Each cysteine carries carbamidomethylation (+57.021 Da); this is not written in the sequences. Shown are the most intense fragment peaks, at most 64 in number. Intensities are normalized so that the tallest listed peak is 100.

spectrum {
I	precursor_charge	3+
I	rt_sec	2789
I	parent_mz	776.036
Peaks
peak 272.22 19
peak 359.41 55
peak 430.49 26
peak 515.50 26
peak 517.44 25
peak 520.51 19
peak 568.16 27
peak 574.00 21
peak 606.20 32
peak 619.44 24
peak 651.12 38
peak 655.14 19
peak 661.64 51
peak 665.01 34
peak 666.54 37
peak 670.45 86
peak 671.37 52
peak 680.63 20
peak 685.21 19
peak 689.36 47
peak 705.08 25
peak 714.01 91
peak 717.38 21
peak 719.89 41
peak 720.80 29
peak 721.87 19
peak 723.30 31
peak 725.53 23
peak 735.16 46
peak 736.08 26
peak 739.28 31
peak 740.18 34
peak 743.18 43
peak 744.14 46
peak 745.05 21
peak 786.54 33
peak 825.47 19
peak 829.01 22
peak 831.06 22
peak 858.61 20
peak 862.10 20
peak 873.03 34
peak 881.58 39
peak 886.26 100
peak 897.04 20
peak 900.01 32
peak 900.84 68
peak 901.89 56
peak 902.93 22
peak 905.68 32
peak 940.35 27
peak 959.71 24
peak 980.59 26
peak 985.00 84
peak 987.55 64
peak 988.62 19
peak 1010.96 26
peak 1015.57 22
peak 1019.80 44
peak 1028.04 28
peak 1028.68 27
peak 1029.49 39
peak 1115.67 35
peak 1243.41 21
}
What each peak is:
| m/z | ion |
|---|---|
| 714.01 | b15^2 |
| 670.45 | b14^2 |
| 987.55 | y10 |
| 359.41 | y3 |
| 689.36 | y7 |
| 666.54 | b6 |
| 1115.67 | y12 |
| 786.54 | y8 |
| 905.68 | b19^2 |
| 606.20 | b12^2 |
| 1028.04 | b22^2 |
| 430.49 | y4 |
| 980.59 | b9 |
| 517.44 | y5 |
| 705.08 | b15-18^2 |
| 831.06 | y18^2 |
| 272.22 | y2 |
| 988.62 | y10 13C |
Rank 1: KEHASIDAQSGSGASNPATSASPR [90%]
Mods: none
Molecular formula: C93H152N32O38
Monoisotopic mass: 2325.0945 Da
Explained intensity: 32%
Cleavages seen: 11 of 23
Protein: NAD-dependent protein deacetylase sirtuin-2 (SIRT2, F6QK60)
Organism: Bos taurus

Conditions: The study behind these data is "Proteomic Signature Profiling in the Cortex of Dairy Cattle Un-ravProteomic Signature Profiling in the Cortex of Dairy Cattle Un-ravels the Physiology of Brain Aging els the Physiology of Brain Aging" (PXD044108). Sample origin: Bos taurus. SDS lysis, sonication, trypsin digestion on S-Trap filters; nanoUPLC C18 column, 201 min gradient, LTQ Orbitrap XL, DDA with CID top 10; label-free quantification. The sample: material: brain cortex; health: healthy; treatment: adult (7-12 years). Proteolytic enzyme: trypsin. Frag. method: CID. Fragment m/z values are accurate only to about 0.5.